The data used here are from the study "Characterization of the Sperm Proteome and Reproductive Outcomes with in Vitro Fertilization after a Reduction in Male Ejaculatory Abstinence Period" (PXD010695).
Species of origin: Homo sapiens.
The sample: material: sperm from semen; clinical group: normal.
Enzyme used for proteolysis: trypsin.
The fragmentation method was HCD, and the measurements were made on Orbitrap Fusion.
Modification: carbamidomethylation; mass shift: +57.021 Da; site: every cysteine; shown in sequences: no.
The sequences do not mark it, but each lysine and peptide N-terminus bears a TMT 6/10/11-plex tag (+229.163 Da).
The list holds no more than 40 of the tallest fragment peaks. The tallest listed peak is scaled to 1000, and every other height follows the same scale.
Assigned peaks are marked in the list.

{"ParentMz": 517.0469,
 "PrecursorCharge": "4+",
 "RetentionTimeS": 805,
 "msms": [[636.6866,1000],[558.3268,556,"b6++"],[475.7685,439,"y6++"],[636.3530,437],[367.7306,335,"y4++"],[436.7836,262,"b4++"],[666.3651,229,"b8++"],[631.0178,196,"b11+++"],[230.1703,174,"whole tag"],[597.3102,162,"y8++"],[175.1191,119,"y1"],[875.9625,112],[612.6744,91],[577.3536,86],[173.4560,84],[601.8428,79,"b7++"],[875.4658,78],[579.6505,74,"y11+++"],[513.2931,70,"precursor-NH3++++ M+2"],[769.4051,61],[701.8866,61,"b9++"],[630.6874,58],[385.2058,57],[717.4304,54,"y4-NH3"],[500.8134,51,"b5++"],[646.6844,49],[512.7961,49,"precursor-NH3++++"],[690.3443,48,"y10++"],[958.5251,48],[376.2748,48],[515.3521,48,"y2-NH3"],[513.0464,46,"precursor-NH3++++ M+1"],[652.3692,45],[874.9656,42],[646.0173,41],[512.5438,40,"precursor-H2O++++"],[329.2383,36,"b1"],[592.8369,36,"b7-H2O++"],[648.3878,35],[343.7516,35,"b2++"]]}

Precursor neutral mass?
2064.158 Da, i.e. (m/z − 1.00728) × 4.

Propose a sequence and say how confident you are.
#1 VKADQDSEAMKR, probability 0.99

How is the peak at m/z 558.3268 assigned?
Peak m/z 558.3268 -> b6++: the first 6 residues (VKADQD), charge 2+.

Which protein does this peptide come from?
Talin-1 (TLN1, Q9Y490), residues 2444 to 2455.

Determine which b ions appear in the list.
b1, b2, b4, b5, b6, b7, b8, b9 and b11.

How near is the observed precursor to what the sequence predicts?
Using the theoretical m/z of 517.0474, one obtains an error of -1.0 ppm.